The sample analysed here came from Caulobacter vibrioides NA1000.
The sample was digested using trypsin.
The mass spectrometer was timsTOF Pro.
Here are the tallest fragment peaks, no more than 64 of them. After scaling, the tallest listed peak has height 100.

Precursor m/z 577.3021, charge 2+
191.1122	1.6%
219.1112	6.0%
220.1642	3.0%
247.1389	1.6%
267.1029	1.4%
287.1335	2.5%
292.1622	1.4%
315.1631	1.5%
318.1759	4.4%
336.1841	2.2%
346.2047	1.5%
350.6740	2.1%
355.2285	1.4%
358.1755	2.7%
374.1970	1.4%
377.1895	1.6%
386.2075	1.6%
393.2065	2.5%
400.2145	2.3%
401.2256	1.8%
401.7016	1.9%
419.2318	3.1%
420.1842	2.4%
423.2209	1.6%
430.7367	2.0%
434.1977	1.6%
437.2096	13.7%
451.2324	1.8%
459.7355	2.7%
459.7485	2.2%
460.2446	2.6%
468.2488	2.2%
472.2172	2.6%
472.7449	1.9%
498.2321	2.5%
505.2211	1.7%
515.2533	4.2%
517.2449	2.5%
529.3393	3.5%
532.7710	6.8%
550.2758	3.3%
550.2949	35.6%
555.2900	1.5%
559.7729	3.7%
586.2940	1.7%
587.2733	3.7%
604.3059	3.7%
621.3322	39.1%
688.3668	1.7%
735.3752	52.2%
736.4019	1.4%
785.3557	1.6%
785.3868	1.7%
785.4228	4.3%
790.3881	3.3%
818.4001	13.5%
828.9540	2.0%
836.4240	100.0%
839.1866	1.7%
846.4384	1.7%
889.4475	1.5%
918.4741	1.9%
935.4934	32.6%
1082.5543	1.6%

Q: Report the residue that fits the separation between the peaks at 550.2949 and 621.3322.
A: For a gap of 71.0373, the match is alanine (A), with residue mass 71.0371.

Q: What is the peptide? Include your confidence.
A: AFVTNALFDR 0.99

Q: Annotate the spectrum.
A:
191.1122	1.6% [none]
219.1112	6.0% [b2]
220.1642	3.0% [none]
247.1389	1.6% [none]
267.1029	1.4% [none]
287.1335	2.5% [internal-TNA]
292.1622	1.4% [none]
315.1631	1.5% [internal-VTN]
318.1759	4.4% [b3]
336.1841	2.2% [none]
346.2047	1.5% [none]
350.6740	2.1% [none]
355.2285	1.4% [none]
358.1755	2.7% [none]
374.1970	1.4% [none]
377.1895	1.6% [none]
386.2075	1.6% [none]
393.2065	2.5% [none]
400.2145	2.3% [internal-TNAL]
401.2256	1.8% [none]
401.7016	1.9% [none]
419.2318	3.1% [b4]
420.1842	2.4% [y3-17]
423.2209	1.6% [none]
430.7367	2.0% [none]
434.1977	1.6% [none]
437.2096	13.7% [y3]
451.2324	1.8% [none]
459.7355	2.7% [y8-17^2]
459.7485	2.2% [none]
460.2446	2.6% [none]
468.2488	2.2% [y8^2]
472.2172	2.6% [none]
472.7449	1.9% [none]
498.2321	2.5% [none]
505.2211	1.7% [none]
515.2533	4.2% [b5-18]
517.2449	2.5% [none]
529.3393	3.5% [none]
532.7710	6.8% [y9-18^2]
550.2758	3.3% [none]
550.2949	35.6% [y4]
555.2900	1.5% [none]
559.7729	3.7% [none]
586.2940	1.7% [b6-18]
587.2733	3.7% [b6-17]
604.3059	3.7% [b6]
621.3322	39.1% [y5]
688.3668	1.7% [none]
735.3752	52.2% [y6]
736.4019	1.4% [none]
785.3557	1.6% [none]
785.3868	1.7% [none]
785.4228	4.3% [none]
790.3881	3.3% [none]
818.4001	13.5% [y7-18]
828.9540	2.0% [none]
836.4240	100.0% [y7]
839.1866	1.7% [none]
846.4384	1.7% [b8-18]
889.4475	1.5% [none]
918.4741	1.9% [y8-17]
935.4934	32.6% [y8]
1082.5543	1.6% [y9]

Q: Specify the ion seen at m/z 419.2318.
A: m/z 419.2318 is b4: the first 4 residues (AFVT), charge 1+.

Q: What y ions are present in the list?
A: y3, y4, y5, y6, y7, y8 and y9.

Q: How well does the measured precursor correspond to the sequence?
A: By calculation the m/z is 577.3037, which means an error of -2.7 ppm.

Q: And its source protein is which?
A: Vegetatible incompatibility protein HET-E-1 (CCNA_00326, A0A0H3C517), residues 7 to 16.